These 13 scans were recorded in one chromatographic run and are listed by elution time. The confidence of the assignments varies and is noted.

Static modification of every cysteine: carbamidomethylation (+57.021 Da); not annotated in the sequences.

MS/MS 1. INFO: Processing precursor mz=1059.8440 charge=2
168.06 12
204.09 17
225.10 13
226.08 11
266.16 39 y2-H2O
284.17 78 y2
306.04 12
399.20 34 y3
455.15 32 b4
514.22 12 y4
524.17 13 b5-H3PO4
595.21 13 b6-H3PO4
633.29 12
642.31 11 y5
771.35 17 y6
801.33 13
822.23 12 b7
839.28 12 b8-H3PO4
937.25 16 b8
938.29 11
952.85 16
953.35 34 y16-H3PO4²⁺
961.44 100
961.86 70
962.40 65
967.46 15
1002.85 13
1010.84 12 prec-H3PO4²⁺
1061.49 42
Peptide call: DDSHS(ph)AEDS(ph)EDEKDDHK
Match confidence: high
Theoretical neutral mass: 2117.6736 Da | Matched intensity: 44% | Backbone bonds with an ion: 8 of 16 | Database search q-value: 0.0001

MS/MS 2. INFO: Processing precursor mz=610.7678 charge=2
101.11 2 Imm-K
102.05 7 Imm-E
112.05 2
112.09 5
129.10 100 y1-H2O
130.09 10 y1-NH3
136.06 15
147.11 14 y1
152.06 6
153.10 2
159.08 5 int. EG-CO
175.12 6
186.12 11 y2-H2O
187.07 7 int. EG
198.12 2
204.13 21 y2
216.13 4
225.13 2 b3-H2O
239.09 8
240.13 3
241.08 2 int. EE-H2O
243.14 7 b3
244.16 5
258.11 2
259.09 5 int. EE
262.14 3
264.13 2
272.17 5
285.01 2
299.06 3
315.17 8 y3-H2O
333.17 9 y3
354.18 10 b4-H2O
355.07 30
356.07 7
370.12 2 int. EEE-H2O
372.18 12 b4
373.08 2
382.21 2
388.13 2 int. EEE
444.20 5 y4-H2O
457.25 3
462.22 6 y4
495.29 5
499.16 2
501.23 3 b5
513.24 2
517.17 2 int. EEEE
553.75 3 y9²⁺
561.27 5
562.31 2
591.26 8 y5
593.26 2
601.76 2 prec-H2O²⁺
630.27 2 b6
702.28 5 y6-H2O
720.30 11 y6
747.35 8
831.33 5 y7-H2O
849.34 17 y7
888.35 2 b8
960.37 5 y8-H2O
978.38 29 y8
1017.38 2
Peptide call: GGKEEEEEEGK
Match confidence: very high
Theoretical neutral mass: 1219.5204 Da | Matched intensity: 70% | Backbone bonds with an ion: 9 of 10 | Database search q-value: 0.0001 | Source protein: Secretogranin-1 (Chgb, O35314)

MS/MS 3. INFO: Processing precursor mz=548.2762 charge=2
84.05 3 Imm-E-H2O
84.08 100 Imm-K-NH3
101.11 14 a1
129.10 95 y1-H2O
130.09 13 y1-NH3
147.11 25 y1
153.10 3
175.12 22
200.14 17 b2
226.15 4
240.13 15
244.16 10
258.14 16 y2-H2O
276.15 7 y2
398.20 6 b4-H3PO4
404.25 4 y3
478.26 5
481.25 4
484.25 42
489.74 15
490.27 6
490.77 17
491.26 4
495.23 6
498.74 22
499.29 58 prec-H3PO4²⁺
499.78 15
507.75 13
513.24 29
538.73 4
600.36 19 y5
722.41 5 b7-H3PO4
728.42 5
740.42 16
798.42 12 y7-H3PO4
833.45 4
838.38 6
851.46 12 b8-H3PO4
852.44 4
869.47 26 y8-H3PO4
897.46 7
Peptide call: KAES(ph)PVKEK
Match confidence: very high
Theoretical neutral mass: 1094.5373 Da | Matched intensity: 61% | Backbone bonds with an ion: 5 of 8 | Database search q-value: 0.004 | Source protein: Neurofilament medium polypeptide (Nefm, P12839)

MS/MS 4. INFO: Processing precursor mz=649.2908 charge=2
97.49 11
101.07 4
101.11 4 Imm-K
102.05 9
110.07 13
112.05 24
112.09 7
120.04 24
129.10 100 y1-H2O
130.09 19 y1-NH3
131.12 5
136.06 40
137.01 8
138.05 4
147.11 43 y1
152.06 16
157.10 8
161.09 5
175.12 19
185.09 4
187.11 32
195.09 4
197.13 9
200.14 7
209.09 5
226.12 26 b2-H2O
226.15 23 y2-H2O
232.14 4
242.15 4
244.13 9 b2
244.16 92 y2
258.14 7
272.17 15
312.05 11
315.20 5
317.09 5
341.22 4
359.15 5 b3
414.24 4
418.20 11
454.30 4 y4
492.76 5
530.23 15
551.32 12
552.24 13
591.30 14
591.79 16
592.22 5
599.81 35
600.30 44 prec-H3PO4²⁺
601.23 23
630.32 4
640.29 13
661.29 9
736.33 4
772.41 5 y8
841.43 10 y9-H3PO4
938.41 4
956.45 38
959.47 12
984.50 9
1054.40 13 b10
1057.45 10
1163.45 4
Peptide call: DKDS(ph)GSSSPLPK
Match confidence: high
Competing matches: DKDSGSSS(ph)PLPK - very low
The doubt is over which residue is modified.
Theoretical neutral mass: 1296.5599 Da | Matched intensity: 41% | Backbone bonds with an ion: 6 of 11 | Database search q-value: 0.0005

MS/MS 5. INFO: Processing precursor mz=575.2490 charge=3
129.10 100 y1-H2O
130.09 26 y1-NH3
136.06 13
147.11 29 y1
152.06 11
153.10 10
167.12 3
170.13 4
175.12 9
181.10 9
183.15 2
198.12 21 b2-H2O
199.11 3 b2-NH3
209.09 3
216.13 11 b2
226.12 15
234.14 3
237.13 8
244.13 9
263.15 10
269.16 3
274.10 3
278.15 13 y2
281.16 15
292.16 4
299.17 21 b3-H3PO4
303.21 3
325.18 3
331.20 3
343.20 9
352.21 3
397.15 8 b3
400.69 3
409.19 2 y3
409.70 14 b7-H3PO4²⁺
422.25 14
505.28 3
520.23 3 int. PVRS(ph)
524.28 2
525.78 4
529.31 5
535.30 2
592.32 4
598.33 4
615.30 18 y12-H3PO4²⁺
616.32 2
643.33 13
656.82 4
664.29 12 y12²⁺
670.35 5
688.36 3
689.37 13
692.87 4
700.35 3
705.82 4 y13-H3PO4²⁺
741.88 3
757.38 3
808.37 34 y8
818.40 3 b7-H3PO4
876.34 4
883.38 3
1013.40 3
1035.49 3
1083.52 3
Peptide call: KST(ph)PVRS(ph)PGGSTMMK
Match confidence: high
Theoretical neutral mass: 1722.7235 Da | Matched intensity: 55% | Backbone bonds with an ion: 6 of 14 | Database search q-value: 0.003 | Source protein: Paralemmin-1 (Palm, Q920Q0)

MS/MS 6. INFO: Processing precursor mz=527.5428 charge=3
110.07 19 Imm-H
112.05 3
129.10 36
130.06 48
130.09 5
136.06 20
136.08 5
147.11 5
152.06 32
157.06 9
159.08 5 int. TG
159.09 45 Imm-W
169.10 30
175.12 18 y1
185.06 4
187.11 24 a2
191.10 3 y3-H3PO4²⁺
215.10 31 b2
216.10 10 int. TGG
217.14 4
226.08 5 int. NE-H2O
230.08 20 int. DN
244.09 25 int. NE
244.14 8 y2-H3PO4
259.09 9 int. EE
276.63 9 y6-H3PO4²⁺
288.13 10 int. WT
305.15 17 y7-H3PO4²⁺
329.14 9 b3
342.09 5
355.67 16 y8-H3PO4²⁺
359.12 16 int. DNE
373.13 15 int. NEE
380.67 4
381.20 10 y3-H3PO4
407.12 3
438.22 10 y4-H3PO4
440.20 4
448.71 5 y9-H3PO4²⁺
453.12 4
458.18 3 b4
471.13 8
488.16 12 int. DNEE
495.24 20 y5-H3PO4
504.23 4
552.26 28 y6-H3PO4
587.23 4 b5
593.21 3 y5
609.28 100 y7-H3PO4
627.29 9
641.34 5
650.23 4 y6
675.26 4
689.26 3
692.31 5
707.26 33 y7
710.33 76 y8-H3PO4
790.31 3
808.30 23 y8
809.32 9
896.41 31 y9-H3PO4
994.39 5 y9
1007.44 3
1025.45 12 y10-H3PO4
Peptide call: VDNEEWTGGGGHS(ph)R
Match confidence: very high
Theoretical neutral mass: 1579.6053 Da | Matched intensity: 72% | Backbone bonds with an ion: 9 of 13 | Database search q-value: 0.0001 | Source protein: Secretogranin-1 (Chgb, O35314)

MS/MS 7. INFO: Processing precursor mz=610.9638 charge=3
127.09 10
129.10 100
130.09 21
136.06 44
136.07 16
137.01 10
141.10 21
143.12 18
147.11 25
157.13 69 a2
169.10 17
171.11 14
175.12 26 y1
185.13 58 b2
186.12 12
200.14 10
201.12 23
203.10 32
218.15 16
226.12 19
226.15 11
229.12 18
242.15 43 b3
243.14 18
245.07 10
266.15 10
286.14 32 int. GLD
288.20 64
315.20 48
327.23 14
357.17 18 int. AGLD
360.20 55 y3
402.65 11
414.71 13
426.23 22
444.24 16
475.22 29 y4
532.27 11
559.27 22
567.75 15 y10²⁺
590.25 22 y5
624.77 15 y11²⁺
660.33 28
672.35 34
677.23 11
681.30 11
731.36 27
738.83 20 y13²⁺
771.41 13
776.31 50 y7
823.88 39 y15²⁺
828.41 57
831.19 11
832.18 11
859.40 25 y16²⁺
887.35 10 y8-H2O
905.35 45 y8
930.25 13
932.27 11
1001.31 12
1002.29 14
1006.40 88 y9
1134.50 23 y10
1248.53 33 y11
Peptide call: LAGLDINKTEGEDDGQR
Match confidence: very high
Theoretical neutral mass: 1829.8755 Da | Matched intensity: 43% | Backbone bonds with an ion: 13 of 16 | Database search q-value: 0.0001 | Source protein: cAMP-dependent protein kinase inhibitor alpha (Pkia, P63249)

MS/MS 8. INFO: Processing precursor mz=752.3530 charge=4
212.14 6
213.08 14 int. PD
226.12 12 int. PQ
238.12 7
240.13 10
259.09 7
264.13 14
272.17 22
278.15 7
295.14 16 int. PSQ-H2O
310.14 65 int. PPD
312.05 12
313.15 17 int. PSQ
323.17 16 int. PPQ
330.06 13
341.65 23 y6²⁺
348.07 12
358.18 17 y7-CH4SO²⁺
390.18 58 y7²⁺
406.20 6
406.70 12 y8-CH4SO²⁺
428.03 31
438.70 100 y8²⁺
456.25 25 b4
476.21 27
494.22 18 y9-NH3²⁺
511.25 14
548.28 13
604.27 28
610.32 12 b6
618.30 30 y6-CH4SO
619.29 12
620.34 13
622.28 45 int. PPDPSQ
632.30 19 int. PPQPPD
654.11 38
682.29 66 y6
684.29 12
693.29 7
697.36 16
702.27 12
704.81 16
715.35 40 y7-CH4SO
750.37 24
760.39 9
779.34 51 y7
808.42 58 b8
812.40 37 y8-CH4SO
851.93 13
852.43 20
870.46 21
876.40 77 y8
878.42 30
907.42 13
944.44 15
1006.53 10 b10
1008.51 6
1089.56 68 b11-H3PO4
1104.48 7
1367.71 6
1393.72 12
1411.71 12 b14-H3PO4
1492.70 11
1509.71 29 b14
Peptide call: RPTTPGPTPTT(ph)PPQPPDPSQPPPGPM(ox)QH
Match confidence: moderate
Competing matches: RPTTPGPTPT(ph)TPPQPPDPSQPPPGPM(ox)QH - very low
The doubt is over which residue is modified.
Source protein: E3 ubiquitin-protein ligase PPP1R11 (Ppp1r11, Q6MFY6)

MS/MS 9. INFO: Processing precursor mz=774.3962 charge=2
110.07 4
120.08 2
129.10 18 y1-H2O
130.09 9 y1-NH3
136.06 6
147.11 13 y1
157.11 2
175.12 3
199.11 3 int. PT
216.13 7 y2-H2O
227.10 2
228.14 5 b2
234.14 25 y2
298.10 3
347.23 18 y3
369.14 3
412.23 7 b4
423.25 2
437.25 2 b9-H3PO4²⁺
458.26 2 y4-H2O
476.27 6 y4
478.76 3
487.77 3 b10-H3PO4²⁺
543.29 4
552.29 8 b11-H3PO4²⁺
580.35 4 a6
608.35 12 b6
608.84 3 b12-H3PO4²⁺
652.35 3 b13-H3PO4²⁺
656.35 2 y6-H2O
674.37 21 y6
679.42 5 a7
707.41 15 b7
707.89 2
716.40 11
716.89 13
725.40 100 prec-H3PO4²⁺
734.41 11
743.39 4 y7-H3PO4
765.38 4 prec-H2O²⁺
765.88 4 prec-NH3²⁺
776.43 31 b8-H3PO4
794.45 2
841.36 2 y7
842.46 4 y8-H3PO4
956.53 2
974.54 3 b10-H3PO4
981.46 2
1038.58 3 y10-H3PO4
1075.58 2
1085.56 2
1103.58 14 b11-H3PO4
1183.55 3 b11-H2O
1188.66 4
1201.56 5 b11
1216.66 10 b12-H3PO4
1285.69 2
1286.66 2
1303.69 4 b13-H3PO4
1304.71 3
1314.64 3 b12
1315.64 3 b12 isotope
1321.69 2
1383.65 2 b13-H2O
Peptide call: RAPSPVVS(ph)PTELSK
Match confidence: very high
Theoretical neutral mass: 1546.7756 Da | Matched intensity: 80% | Backbone bonds with an ion: 9 of 13 | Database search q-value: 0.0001

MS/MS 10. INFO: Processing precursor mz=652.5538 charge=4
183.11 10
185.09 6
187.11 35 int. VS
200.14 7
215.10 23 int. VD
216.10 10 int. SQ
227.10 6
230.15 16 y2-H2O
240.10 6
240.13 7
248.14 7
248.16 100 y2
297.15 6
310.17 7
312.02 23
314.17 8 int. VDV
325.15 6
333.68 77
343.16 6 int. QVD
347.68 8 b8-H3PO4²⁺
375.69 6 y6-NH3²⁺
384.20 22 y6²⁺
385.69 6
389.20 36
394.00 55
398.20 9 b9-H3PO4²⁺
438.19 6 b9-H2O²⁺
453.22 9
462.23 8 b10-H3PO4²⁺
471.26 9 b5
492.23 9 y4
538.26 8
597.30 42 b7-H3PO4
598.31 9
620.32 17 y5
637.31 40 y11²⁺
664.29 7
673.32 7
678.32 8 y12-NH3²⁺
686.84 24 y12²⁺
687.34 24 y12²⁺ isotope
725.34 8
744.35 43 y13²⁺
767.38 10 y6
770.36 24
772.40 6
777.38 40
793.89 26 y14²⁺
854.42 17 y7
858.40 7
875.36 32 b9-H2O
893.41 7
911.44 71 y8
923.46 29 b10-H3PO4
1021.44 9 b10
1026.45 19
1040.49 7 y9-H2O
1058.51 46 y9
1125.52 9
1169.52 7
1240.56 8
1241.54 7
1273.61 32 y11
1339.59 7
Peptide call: KLGGDGS(ph)PTQVDVSQFGSFKEDTK
Match confidence: very high
Theoretical neutral mass: 2606.1901 Da | Matched intensity: 62% | Backbone bonds with an ion: 12 of 23 | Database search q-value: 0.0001 | Source protein: Microtubule-associated protein 1B (Map1b, P15205)

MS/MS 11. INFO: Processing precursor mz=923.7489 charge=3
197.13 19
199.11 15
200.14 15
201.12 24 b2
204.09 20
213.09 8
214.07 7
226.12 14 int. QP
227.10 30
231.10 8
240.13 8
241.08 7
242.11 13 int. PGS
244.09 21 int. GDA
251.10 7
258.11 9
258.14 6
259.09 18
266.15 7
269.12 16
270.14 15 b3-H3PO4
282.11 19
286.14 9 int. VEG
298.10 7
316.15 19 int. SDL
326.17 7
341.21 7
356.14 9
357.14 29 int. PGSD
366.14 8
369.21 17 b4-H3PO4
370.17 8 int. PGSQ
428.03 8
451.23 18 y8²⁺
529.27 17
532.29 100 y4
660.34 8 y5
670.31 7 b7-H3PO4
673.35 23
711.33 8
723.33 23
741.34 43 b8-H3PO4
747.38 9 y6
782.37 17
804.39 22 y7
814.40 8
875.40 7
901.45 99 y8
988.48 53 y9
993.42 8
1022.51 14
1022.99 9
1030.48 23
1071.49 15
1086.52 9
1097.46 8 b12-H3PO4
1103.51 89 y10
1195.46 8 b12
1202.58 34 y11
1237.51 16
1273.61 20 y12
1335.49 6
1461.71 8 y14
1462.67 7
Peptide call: TVS(ph)VEGDAPGSDLSTAVDSPGSQPPYR
Match confidence: moderate
Competing matches: TVSVEGDAPGS(ph)DLSTAVDSPGSQPPYR - very low
The doubt is over which residue is modified.

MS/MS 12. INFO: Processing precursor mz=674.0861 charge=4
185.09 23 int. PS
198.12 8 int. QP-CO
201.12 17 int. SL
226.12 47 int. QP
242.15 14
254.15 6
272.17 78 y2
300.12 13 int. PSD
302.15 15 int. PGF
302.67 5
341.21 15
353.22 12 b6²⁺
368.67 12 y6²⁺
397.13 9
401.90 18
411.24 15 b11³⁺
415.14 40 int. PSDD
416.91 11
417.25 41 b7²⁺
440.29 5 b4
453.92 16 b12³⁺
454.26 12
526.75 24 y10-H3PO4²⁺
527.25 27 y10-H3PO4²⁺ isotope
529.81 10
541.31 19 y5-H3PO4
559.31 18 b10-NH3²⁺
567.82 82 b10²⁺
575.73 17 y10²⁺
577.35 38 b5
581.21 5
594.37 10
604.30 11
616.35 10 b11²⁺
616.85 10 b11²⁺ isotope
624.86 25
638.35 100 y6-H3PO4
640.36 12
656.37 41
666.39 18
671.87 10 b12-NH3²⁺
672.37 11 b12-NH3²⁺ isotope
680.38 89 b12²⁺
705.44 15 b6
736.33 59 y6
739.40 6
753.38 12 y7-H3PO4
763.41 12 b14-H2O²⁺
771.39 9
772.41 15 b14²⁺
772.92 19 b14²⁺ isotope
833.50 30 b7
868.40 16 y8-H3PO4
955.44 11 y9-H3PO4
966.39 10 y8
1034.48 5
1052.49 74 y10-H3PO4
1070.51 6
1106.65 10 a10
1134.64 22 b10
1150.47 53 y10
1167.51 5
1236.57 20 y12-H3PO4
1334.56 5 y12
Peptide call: LRGLHKQPGFPQPSPSDDPSLS(ph)PR
Match confidence: high
Theoretical neutral mass: 2692.3123 Da | Matched intensity: 82% | Backbone bonds with an ion: 11 of 23 | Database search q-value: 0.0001 | Source protein: Protein phosphatase 1 regulatory subunit 14A (Ppp1r14a, Q99MC0)

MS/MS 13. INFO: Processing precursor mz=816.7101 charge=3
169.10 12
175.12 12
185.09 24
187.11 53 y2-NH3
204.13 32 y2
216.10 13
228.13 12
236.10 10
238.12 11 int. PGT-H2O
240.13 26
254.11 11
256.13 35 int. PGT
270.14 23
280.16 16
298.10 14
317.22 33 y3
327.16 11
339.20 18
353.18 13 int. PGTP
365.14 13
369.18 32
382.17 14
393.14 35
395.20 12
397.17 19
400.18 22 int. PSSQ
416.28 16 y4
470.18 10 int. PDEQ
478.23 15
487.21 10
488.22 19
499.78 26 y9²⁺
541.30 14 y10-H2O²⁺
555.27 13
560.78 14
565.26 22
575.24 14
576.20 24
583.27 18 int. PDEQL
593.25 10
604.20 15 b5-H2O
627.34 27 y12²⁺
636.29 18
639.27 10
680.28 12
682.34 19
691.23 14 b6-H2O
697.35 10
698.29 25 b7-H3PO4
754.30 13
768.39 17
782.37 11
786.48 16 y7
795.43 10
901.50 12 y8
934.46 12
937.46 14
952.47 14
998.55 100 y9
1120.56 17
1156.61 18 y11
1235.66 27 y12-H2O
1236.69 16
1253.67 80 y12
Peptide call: EDS(ph)PLSSPSSQPGTPDEQLVLGK
Match confidence: moderate
Competing matches: EDSPLSS(ph)PSSQPGTPDEQLVLGK - very low; EDSPLS(ph)SPSSQPGTPDEQLVLGK - very low
The doubt is over which residue is modified.
Source protein: Ermin (Ermn, Q5RJL0)

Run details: Organisms in this study: Macaca mulatta and Rattus norvegicus. The peptides come from proteins digested with trypsin. Acquisition instrument: Q Exactive.